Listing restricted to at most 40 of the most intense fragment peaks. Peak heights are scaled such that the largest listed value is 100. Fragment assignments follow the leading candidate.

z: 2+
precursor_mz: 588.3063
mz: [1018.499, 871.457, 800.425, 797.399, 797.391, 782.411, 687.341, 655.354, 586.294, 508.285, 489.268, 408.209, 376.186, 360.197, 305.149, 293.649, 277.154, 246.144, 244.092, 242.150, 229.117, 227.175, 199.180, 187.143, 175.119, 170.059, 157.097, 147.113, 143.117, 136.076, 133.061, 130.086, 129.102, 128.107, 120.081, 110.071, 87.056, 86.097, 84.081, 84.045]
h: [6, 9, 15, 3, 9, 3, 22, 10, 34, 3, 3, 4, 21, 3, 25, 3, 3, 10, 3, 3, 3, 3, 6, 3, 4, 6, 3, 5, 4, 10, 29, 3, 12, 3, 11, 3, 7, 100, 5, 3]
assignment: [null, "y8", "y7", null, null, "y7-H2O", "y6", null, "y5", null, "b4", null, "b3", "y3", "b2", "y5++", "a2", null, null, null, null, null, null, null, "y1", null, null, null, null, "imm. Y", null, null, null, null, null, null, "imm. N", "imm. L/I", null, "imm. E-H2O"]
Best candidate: (+27.99)-YIALTPEANR, probability 85%; alternatively none of these, probability 15%
Modified residues: formylation on the N-terminus
Theoretical neutral mass: 1174.5982 Da
Mass error: -0.2 ppm
Protein match: Uncharacterized lipoprotein YddW, UPF0748 family (SAMN05444388_102369, A0A1M5J3A6)
Protein's organism: Flavobacterium johnsoniae
Neutral mass: 1174.598 Da
Order taken from the database: Y1-I2, P6-E7, A8-N9

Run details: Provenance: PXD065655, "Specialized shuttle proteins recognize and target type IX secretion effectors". Sample organism: Flavobacterium johnsoniae. Sample conditions: strain: CJ1827 (streptomycin-resistant derivative of ATCC 17061); material: cell lysate; medium: Casitone Yeast Extract (CYE); extract: anti-GFP co-immunoprecipitation after DSSO cross-linking. The digestion used trypsin. Analysis was carried out on Q Exactive Plus. These are deconvoluted peaks, so an ion of higher charge, the precursor included, can appear at its 1+ m/z.